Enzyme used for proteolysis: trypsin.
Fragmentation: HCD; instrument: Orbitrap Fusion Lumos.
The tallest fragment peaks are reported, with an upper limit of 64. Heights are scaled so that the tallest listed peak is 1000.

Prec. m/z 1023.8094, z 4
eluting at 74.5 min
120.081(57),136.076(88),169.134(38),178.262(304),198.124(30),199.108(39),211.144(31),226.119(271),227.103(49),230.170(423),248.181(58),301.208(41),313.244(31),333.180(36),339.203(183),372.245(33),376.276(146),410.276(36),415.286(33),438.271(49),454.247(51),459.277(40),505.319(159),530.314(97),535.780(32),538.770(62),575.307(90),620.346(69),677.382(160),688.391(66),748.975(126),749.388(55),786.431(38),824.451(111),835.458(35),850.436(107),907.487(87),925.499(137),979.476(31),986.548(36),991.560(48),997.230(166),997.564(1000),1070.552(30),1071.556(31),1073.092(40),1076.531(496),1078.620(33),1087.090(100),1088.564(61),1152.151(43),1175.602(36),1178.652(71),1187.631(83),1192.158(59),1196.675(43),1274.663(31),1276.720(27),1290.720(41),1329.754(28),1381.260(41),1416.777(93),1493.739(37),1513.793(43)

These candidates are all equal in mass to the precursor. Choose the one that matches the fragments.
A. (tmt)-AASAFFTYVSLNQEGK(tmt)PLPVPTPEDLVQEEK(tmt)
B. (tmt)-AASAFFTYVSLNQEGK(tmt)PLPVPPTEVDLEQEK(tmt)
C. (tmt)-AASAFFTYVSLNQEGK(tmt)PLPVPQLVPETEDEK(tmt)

(tmt)-AASAFFTYVSLNQEGK(tmt)PLPVPQLVPETEDEK(tmt), option C.

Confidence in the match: 99%
Fragment annotation: 120.081 = imm. F; 136.076 = imm. Y; 230.170 = intact tag; 301.208 = b(1); 339.203 = PQL internal; 372.245 = b(2); 376.276 = y(1); 438.271 = VPQL internal; 459.277 = b(3); 505.319 = y(2); 530.314 = b(4); 538.770 = y(7)++; 620.346 = y(3); 677.382 = b(5); 749.388 = y(4); 824.451 = b(6); 850.436 = y(5); 907.487 = b(7)-H2O; 925.499 = b(7); 979.476 = y(6); 1070.552 = b(8)-H2O; 1071.556 = b(8)-H2O 13C; 1076.531 = y(7); 1087.090 = b(16)++; 1088.564 = b(8); 1175.602 = y(8); 1187.631 = b(9); 1192.158 = b(18)++; 1274.663 = b(10); 1513.793 = y(11)